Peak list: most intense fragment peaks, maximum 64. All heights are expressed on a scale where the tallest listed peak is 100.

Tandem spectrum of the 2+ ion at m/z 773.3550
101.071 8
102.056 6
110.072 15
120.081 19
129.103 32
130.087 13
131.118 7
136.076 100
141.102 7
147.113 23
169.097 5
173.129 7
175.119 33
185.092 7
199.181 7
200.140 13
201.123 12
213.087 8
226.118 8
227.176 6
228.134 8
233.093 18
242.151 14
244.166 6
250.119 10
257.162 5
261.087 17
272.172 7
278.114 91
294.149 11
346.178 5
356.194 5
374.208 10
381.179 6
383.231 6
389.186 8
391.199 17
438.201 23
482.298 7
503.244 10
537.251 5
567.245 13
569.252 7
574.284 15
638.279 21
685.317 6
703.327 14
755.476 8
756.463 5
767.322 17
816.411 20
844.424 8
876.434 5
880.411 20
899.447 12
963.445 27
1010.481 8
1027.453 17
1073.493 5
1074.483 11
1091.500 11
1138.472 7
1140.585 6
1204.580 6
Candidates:
  YNLQM[Oxidation]LEAEGSM[Oxidation]K - almost certain, 99%
Modifications: oxidation on M5 and oxidation on M12; Formula: C64H104N16O24S2; Taxon: Homo sapiens; Neutral mass: 1544.695 Da; Order not fixed by the main ion series: Y1-N2
Ions assigned: y1 at 147.113, y2 at 294.149, y3 at 381.179, y4 at 438.201, y5 at 567.245, y6 at 638.279, y7 at 767.322, y8 at 880.411, y9 at 1027.453, b2 at 278.114, b3 at 391.199, y1-H2O at 129.103, y1-NH3 at 130.087, y5-CH4SO at 503.244, y6-CH4SO at 574.284, y7-CH4SO at 703.327, y8-CH4SO at 816.411, y9-CH4SO at 963.445, y10-CH4SO at 1091.500, y10-NH3 at 1138.472, y10-H2O(2+) at 569.252, b2-NH3 at 261.087, b7-CH4SO at 844.424, a2 at 250.119, internal NL-CO at 200.140, internal NL at 228.134, internal LQ at 242.151, internal NLQ at 356.194, internal LQM[Oxidation] at 389.186, Q immonium at 101.071, E immonium at 102.056, Y immonium at 136.076

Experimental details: Species of origin: Homo sapiens. VCaP cells lysed in 5% SDS, trypsin digestion (S-trap), high-pH reverse phase fractionation into 6 fractions, 2 h nanoLC-MS/MS on Q Exactive Plus, label-free quantification with MaxQuant. Sample details: strain: VCaP; material: prostate cancer cell line. Peptides were produced with trypsin as the protease. Precursors were fragmented using HCD; instrument: Q Exactive Plus.